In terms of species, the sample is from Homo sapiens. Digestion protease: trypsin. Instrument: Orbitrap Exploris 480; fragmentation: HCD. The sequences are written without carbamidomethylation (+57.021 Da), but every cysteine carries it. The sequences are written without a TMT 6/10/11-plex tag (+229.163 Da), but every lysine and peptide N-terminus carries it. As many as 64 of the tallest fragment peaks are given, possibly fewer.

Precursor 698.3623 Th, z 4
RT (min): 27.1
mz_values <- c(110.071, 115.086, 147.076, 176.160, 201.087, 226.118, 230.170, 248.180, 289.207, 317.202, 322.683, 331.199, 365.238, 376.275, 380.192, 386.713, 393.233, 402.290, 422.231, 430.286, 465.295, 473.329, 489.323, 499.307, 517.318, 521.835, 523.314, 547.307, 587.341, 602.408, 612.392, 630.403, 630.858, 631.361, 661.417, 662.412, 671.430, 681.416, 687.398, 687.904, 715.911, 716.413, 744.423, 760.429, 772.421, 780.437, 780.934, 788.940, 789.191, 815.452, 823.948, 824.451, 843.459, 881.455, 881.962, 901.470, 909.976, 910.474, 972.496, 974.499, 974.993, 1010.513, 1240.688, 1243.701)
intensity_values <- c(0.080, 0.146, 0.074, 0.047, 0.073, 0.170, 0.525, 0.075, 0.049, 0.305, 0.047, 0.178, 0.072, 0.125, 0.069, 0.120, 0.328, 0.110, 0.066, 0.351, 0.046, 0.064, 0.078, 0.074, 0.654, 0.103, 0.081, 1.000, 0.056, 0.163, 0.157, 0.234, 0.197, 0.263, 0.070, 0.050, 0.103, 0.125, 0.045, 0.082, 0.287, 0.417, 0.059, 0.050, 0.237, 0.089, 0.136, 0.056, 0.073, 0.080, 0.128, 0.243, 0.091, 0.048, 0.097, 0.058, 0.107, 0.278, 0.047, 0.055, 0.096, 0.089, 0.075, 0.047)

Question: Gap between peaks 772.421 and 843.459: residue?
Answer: A difference of 71.038 is observed; it matches alanine (A), residue mass 71.037.

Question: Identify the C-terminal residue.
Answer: That is lysine (K).

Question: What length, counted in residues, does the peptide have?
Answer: A total of 22 residues.

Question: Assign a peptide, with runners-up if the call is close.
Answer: YPGPQAEGDSEGLSQGLVDREK
Match probability: 99%

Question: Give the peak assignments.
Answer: 230.170 (intact tag), 365.238 (a1), 376.275 (y1), 380.192 (internal-PGPQ), 393.233 (b1), 523.314 (y7++), 547.307 (b3), 587.341 (y8++), 630.858 (y9++), 631.361 (y9++ isotope), 661.417 (y3), 687.398 (y10++), 715.911 (y11++), 716.413 (y11++ isotope), 744.423 (a5), 772.421 (b5), 780.437 (y12++), 780.934 (y12++ isotope), 823.948 (y13++), 824.451 (y13++ isotope), 843.459 (b6), 881.455 (y14++), 881.962 (y14++ isotope), 901.470 (y15-NH3++), 909.976 (y15++), 972.496 (b7), 974.499 (y16++), 974.993 (y16++ isotope), 1243.701 (y9-NH3)

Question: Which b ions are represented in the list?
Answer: b1, b3, b5, b6 and b7.

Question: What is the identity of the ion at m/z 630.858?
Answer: The annotation at m/z 630.858 is y9++, which stands for the last 9 residues (SQGLVDREK), charge 2+.

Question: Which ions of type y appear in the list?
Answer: y1, y3, y7, y8, y9, y10, y11, y12, y13, y14, y15 and y16.